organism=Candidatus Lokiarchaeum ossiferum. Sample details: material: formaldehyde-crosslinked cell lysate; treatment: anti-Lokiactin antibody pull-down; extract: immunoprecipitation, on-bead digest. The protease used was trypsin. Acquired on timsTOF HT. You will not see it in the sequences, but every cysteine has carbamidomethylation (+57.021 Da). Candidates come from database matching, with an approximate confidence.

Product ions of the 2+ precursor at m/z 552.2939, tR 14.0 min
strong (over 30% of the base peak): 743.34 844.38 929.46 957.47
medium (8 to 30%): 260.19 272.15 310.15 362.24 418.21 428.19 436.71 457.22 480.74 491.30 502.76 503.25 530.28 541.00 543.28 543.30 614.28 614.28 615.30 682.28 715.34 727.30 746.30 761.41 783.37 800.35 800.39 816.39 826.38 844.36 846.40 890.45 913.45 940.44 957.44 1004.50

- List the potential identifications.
  VNERDETIK
P(correct): 99%
Other contenders: none close

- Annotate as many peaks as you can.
  y2	260.19
y8++	502.76
precursor-H2O++	543.28
b5	614.28
a6	715.34
b6	743.34
y6	761.41
a7	816.39
b7-H2O	826.38
b7	844.38
y7	890.45
a8	929.46
b8-NH3	940.44
b8	957.47
y8	1004.50